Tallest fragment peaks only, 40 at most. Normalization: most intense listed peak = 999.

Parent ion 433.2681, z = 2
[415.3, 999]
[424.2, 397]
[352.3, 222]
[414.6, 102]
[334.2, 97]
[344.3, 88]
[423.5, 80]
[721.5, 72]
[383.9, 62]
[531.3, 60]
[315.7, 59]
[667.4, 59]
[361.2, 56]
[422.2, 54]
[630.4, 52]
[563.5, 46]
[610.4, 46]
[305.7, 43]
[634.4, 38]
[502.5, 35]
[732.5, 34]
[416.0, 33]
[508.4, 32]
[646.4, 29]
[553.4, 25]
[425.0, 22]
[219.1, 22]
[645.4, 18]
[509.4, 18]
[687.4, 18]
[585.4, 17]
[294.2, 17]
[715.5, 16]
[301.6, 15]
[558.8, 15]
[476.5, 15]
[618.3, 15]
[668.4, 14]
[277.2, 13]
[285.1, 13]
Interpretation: GSSASLVLK(+4.03) [99%]
Calculated monoisotopic mass: 864.5218 Da
Precursor mass error: -0.2 ppm
Cleavages seen: 3 of 8
Taxon: Homo sapiens
Neutral mass: 864.522 Da
Peaks accounted for: 352.3: y7-H2O 2+; 361.2: y7 2+; 424.2: precursor-H2O 2+; 563.5: y5; 634.4: y6; 721.5: y7

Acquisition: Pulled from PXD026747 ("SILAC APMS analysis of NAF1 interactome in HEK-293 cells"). The sample derives from Homo sapiens. Sample conditions: strain: Flp-In T-REx 293; material: cells; time: 3 h induction. The peptides come from proteins digested with trypsin. MS used: LTQ Orbitrap Elite. Fragments were measured at unit resolution, so match them within 0.5 m/z.